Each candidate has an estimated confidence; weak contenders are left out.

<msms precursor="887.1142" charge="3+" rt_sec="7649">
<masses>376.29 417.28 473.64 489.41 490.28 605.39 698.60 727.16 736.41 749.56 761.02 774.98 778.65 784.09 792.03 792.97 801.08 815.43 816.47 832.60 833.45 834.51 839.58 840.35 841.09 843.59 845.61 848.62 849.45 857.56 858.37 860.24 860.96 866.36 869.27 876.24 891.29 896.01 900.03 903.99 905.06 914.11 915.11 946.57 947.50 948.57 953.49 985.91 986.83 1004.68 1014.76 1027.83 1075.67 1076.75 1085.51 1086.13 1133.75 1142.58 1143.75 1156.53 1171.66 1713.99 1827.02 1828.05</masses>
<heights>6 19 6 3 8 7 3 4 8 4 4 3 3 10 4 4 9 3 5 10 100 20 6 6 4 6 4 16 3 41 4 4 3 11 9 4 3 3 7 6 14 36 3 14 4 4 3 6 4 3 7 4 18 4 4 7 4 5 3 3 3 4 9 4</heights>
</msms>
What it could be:
* IREYFGGFGEVESIELPMDNK[TMT6plex], very strong
Modified residues: a TMT 6/10/11-plex tag on K21
Chemical formula: C117[13C]4H184N27[15N]O37S
Share of listed intensity explained: 66%
Bonds covered: 9 of 20
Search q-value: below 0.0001
Protein: Heterogeneous nuclear ribonucleoprotein D0 (HNRNPD, Q14103)
Residues: 198-218
Taxon: Homo sapiens
Precursor neutral mass: 2658.321 Da
Interpreted peaks:
y1 376.29
y5++ 417.28
y2 490.28
y3 605.39
y4 736.41
b14-H2O++ 784.09
b14++ 792.97
y5-H2O 815.43
y5-NH3 816.47
y5 833.45
y5 iso1 834.51
y13++ 845.61
b15-H2O++ 848.62
b15++ 857.56
b16-H2O++ 905.06
b16++ 914.11
y6 946.57
y7 1075.67
y7 iso1 1076.75
b19++ 1085.51
b20++ 1142.58
b10 1156.53
y8-NH3 1171.66
b16 1827.02
b16 iso1 1828.05

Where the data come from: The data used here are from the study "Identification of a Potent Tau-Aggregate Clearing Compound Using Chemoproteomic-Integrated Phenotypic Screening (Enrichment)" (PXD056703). The material is from Homo sapiens. Recorded for this sample: strain: SH-SY5Y; material: cell lysate; extract: streptavidin enrichment of probe-labelled proteins. Cleavage enzyme: trypsin. MS/MS on Orbitrap Fusion Lumos, fragmentation by CID. Fragment m/z values are accurate only to about 0.5.